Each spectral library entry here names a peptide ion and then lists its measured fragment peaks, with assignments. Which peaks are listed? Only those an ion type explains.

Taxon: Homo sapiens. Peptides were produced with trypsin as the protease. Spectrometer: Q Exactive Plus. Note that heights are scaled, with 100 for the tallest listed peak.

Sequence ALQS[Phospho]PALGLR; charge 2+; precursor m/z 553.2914
157.133 : 55 a2
175.118 : 21 y1
185.129 : 9 b2
288.203 : 5 y2
313.703 : 7 y6^2+
345.222 : 44 y3
348.213 : 10 y7-98^2+
382.210 : 6 b4-98
452.224 : 18 y8-18^2+
458.308 : 30 y4
529.344 : 22 y5
626.398 : 100 y6
695.418 : 33 y7-98
823.474 : 48 y8-98
Confidence: confident